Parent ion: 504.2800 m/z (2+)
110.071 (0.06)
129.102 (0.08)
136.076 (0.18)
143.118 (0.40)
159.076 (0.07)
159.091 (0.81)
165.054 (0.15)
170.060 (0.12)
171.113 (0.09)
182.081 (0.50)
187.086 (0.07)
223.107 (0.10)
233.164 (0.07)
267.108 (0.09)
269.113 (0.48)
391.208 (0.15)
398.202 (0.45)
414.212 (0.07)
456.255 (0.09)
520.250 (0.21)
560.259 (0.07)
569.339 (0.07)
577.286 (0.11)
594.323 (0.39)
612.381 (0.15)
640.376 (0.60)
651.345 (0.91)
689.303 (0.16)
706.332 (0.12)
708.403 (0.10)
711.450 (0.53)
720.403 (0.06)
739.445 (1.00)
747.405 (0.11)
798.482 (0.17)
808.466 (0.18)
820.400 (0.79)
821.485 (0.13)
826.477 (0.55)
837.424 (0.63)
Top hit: DAIRLAVSY (very strong)
Chemical formula: C45H74N12O14 | Monoisotopic mass: 1006.5447 Da | Error: +0.7 ppm | Share of listed intensity explained: 43% | Bonds covered: 7 of 8 | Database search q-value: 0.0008 | Precursor neutral mass: 1006.545 Da | Residues whose order the peaks leave open: D1-A2
Peaks accounted for:
739.445  b7
640.376  b6
826.477  b8
711.450  a7
182.081  y1
269.113  y2
136.076  immonium Y
808.466  b8-H2O
798.482  a8
612.381  a6
821.485  y7
708.403  y6
456.255  b4
569.339  b5
159.076  a2

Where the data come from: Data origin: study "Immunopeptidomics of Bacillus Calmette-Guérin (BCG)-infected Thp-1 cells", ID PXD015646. Digestion protocol: none (no protease). MS/MS acquired on Orbitrap Fusion Lumos.